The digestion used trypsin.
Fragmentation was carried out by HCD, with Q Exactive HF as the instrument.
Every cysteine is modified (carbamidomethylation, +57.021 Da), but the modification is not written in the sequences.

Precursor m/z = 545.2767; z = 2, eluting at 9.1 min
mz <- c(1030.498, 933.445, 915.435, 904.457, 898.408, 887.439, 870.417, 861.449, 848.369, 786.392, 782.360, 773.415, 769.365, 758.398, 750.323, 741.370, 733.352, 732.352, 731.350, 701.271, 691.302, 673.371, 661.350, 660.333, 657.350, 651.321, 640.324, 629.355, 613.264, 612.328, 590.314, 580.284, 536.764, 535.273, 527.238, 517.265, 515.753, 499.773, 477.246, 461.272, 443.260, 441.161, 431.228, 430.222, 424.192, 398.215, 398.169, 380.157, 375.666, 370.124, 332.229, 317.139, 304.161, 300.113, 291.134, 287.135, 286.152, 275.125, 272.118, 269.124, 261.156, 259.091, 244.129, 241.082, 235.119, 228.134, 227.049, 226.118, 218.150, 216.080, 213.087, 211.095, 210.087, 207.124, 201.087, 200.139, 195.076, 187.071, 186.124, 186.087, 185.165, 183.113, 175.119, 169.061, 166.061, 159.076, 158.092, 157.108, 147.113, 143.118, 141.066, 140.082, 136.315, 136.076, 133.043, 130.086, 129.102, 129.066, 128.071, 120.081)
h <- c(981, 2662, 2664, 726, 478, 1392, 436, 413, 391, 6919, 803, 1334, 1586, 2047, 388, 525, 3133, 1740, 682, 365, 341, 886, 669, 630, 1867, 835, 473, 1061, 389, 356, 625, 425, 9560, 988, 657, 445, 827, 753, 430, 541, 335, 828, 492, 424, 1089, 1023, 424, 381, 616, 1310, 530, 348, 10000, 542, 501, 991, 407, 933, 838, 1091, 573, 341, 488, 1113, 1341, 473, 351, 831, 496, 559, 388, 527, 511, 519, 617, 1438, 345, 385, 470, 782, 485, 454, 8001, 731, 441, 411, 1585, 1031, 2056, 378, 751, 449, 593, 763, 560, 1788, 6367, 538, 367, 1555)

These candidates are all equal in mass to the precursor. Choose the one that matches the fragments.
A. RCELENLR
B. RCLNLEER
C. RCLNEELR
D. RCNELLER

Choice B, RCLNLEER.

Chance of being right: 99%
Peak annotations: y(1) 175.119 | y(2) 304.161 | y(5) 660.333 | y(6) 773.415 | y(7) 933.445 | b(2) 317.139 | b(3) 430.222 | b(5) 657.350 | b(6) 786.392 | b(7) 915.435 | y(1)-H2O 157.108 | y(1)-NH3 158.092 | y(2)-H2O 286.152 | y(2)-NH3 287.135 | b(2)-NH3 300.113 | b(4)-NH3 527.238 | b(5)-NH3 640.324 | b(6)-NH3 769.365 | b(7)-NH3 898.408 | a(5) 629.355 | a(6) 758.398 | a(7) 887.439 | parent-NH3 2+ 536.764 | internal LN-CO 200.139 | internal LN 228.134 | internal EE-H2O 241.082 | internal EE 259.091 | imm(C(cam)) 133.043